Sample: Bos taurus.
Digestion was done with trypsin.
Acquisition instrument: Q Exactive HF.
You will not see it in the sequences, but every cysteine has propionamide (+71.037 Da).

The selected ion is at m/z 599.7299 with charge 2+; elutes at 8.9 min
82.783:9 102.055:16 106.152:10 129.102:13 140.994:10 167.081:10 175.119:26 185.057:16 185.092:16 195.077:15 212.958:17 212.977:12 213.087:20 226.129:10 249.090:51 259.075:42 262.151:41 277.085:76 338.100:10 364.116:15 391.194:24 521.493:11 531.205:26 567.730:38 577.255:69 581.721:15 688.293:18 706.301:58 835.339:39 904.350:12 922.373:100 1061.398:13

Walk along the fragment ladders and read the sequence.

Precursor m/z = 599.7299, charge = 2+, neutral mass = 1197.445 Da.

From a start of water plus a proton (19.018), the y ions read from the C-terminal end:
y1 175.119: +156.101 = R
y2 262.151: +87.032 = S
y3 391.194: +129.043 = E
y? 577.255: +186.061 = a gap that could be W, or A + D, or E + G
y? 706.301: +129.046 = E
y? 835.339: +129.038 = E
y? 922.373: +87.034 = S
MH+ minus the last y ion: 276.08 = a gap that could be E + M(+15.99)

Beginning at a proton (1.007), read the b ions from the N-terminus:
b2 277.085: +276.078 = a gap that could be E + M(+15.99)
b3 364.116: +87.031 = S

That gives [276.078 Da]SEE[186.061 Da]ESR; these steps do not settle the rest.

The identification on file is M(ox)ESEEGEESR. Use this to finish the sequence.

The gap of 276.078 is M(ox)E, calculated 276.078.
The gap of 186.061 is GE, calculated 186.064.
Total: 1197.446 Da calculated, 1197.445 Da from the precursor.

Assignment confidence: 0.99
Peak annotations:
y(1)	175.119
y(2)	262.151
y(3)	391.194
y(5)	577.255
y(6)	706.301
y(7)	835.339
y(8)	922.373
b(2)	277.085
b(3)	364.116
y(6)-H2O	688.293
b(2)-CH4SO	213.087
b(2)-H2O	259.075
a(2)	249.090
precursor-CH4SO++	567.730
imm. E	102.055